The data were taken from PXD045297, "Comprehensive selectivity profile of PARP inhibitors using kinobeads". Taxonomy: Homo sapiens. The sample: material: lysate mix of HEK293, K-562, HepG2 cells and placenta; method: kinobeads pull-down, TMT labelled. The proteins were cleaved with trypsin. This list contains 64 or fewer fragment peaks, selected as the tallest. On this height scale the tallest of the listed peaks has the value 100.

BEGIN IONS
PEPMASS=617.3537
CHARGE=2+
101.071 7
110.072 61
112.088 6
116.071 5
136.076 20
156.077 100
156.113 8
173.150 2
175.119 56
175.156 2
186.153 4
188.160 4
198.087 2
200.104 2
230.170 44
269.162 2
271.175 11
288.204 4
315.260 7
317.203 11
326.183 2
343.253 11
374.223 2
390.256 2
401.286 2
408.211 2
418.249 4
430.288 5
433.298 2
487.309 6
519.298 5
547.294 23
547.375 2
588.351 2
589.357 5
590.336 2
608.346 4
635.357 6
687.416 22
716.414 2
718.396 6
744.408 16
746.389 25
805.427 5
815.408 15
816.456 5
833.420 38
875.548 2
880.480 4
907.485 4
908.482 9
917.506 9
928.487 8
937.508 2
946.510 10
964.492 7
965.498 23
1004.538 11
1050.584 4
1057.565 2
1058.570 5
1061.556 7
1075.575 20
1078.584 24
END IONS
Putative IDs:
  (tmt)-STEAQSLLR [very strong]
PTMs: a TMT 6/10/11-plex tag on the N-terminus | Molecular formula: C49[13C]4H93N14[15N]O18 | Precursor error: +0.1 ppm | Share of listed intensity explained: 44% | Backbone bonds with an ion: 7 of 8 | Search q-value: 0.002 | Organism: Homo sapiens | Precursor neutral mass: 1232.693 Da | Peptide ends: one end was not made by the enzyme | Residues whose order the peaks leave open: A4-Q5
Assigned peaks: [(101.071, "immonium Q"), (112.088, "immonium R-NH3"), (175.119, "y1"), (230.170, "cleaved tag"), (271.175, "y2-NH3"), (288.204, "y2"), (317.203, "b1"), (390.256, "a2"), (401.286, "y3"), (418.249, "b2"), (519.298, "a3"), (547.294, "b3"), (608.346, "prec-H2O++"), (687.416, "y6"), (718.396, "a5"), (746.389, "b5"), (805.427, "a6"), (815.408, "b6-H2O"), (816.456, "y7"), (833.420, "b6"), (917.506, "y8"), (928.487, "b7-H2O"), (946.510, "b7")]